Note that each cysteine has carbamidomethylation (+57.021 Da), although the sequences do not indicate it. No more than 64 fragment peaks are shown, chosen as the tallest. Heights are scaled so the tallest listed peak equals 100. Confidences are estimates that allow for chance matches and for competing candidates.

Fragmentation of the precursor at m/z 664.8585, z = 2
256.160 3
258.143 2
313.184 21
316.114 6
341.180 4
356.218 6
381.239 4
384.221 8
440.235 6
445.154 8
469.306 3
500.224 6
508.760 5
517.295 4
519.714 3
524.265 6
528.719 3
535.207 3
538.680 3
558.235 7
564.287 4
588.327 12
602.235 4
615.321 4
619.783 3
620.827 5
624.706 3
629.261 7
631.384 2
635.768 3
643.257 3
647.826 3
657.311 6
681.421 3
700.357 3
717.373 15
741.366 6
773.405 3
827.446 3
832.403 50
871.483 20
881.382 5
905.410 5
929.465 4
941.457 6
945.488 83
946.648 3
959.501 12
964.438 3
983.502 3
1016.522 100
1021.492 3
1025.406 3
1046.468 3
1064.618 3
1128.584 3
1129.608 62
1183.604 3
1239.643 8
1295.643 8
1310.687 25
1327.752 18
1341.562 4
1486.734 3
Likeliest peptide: AQLAIDEAEIQK
How sure: very likely, 90%
Close rivals: nothing close
Modified residues: none
Calculated monoisotopic mass: 1327.6983 Da
Error: +3.1 ppm
Bond coverage: 8 of 11
Protein match: Dynein heavy chain, cytoplasmic (PDIGIT_LOCUS1731, A0A9W4U3R9)
Taxon: Periconia digitata
Neutral mass: 1327.702 Da
Order not shown by the fragments: A1-Q2, I10-K12
Marked peaks:
y2-NH3: 258.143
b3: 313.184
internal DEA: 316.114
b4: 384.221
internal DEAE: 445.154
y9²⁺: 508.760
y4: 517.295
y5: 588.327
y11-NH3²⁺: 620.827
y6-NH3: 700.357
y6: 717.373
b7: 741.366
y7: 832.403
b9: 941.457
y8: 945.488
y9: 1016.522
y10: 1129.608
y11-H2O: 1239.643

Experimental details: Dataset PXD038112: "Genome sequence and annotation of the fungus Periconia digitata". The sample derives from Periconia digitata. Experimental condition: strain: Y3 (CNCM I-4278); material: mycelium. The digesting enzyme was trypsin. Run on timsTOF Pro.